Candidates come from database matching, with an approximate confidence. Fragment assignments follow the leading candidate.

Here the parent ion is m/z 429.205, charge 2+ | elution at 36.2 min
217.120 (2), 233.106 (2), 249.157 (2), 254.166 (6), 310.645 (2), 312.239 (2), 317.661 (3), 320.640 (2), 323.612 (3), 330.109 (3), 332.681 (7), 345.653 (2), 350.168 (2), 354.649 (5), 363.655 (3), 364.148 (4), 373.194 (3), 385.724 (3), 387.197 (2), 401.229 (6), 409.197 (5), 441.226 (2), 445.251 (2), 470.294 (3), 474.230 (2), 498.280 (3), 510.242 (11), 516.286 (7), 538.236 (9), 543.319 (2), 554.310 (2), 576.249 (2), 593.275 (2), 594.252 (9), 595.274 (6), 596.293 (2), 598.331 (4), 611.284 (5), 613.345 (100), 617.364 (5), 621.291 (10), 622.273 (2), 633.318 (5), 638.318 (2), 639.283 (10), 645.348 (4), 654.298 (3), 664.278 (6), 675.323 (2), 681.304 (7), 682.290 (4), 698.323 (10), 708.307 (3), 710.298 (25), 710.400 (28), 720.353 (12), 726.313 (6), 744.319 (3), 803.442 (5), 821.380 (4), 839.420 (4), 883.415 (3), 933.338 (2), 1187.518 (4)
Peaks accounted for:
ion	m/z
y6+	720.353
b3+	409.197
b4+	538.236
b5+	639.283
b6+	726.313
b6++	363.655
b6-H2O+	708.307
a4+	510.242
a5+	611.284
a6+	698.323
Best match: HRDETSL - 0.80

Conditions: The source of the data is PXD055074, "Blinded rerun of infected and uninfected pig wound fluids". Source organism: Sus scrofa domesticus. Experimental condition: material: wound fluid from dressing; time: 24 hours post infection (day 1); extract: endogenous peptides (30 kDa filtrate). The sample was digested using trypsin. MS instrument: timsTOF HT.